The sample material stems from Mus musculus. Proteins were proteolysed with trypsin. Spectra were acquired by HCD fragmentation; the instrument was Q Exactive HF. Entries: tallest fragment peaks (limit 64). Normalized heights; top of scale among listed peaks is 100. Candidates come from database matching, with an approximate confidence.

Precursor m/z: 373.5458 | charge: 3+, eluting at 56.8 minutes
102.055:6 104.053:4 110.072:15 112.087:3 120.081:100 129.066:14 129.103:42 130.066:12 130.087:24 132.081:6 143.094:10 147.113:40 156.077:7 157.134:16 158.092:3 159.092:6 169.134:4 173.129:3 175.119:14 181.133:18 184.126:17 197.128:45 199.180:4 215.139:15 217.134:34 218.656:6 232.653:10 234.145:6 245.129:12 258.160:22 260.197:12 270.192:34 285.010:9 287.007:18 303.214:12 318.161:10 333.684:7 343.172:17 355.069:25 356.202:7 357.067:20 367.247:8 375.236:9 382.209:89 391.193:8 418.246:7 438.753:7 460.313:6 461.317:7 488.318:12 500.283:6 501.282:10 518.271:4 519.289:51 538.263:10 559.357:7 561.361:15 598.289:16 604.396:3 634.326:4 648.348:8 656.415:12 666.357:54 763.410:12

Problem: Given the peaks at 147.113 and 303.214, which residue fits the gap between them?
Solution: Measured gap 156.101 versus residue mass 156.101: a match to arginine (R).

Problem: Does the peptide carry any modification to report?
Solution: No, none to report.

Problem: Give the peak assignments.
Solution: 147.11 = y1 | 303.21 = y2 | 519.29 = y4 | 666.36 = y5 | 333.68 = y5^2 | 763.41 = y6 | 382.21 = y6^2 | 438.75 = y7^2 | 129.10 = y1-H2O | 130.09 = y1-NH3 | 501.28 = y4-H2O | 648.35 = y5-H2O | 102.06 = a1 | 215.14 = a2 | 217.13 = int(PF-CO) | 245.13 = int(PF) | 112.09 = Imm-R-NH3 | 120.08 = Imm-F

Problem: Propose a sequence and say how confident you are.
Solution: EILPFTDRK
Probability: 0.99
Other contenders: n/a

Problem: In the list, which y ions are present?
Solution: y1, y2, y4, y5, y6 and y7.